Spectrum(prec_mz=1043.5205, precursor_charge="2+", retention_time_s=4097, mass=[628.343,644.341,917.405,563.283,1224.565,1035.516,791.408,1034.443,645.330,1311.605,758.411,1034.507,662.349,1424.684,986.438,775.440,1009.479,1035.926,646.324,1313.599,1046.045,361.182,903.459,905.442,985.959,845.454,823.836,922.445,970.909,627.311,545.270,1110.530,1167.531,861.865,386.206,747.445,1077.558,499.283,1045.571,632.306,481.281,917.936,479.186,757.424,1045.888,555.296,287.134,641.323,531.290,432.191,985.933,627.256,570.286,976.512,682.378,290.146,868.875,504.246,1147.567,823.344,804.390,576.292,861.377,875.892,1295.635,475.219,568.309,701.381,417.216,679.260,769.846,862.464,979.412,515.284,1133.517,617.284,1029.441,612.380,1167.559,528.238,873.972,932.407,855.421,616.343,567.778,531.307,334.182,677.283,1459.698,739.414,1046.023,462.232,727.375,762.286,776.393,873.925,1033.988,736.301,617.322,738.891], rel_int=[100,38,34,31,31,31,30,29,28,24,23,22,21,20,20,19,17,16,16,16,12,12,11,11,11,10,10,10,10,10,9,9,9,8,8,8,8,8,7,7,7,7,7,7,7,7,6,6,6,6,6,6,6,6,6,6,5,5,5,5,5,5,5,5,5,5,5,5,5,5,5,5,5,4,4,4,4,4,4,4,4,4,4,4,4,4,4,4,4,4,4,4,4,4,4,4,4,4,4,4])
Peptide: LYANTVLSGGTSMYPGIADR
Assignment confidence: 99%
Elemental formula: C91H144N24O30S; Intensity explained: 52%; Bonds covered: 15 of 19; Precursor neutral mass: 2085.026 Da; Specificity: one end was not made by the enzyme; Stretches of unproven order: L1-Y2, A3-N4, G16-I17, D19-R20
Fragment ions:
| m/z | ion |
|---|---|
| 628.343 | y(6) |
| 644.341 | b(6)-H2O |
| 563.283 | b(5) |
| 1224.565 | y(12) |
| 791.408 | y(7) |
| 645.330 | b(6)-NH3 |
| 1311.605 | y(13) |
| 758.411 | b(7)-NH3 |
| 1034.507 | parent-H2O 2+ |
| 662.349 | b(6) |
| 1424.684 | y(14) |
| 775.440 | b(7) |
| 1009.479 | y(9) |
| 361.182 | y(3) |
| 905.442 | y(18) 2+ |
| 845.454 | b(8)-NH3 |
| 922.445 | y(8) |
| 545.270 | b(5)-H2O |
| 1110.530 | y(10) |
| 386.206 | internal ANTV |
| 747.445 | a(7) |
| 1077.558 | b(11) |
| 757.424 | b(7)-H2O |
| 287.134 | internal ANT |
| 531.290 | y(5) |
| 976.512 | b(10) |
| 290.146 | y(2) |
| 1147.567 | b(12)-NH3 |
| 804.390 | y(16)-NH3 2+ |
| 1295.635 | b(13) |
| 862.464 | b(8) |
| 1167.559 | y(11) |
| 462.232 | b(4) |

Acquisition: The origin of the sample is Adineta vaga. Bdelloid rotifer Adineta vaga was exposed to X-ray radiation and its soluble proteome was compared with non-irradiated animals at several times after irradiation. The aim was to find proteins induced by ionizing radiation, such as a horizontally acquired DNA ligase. The sample: material: whole animal soluble protein extract. Protease used: trypsin. MS used: timsTOF Pro.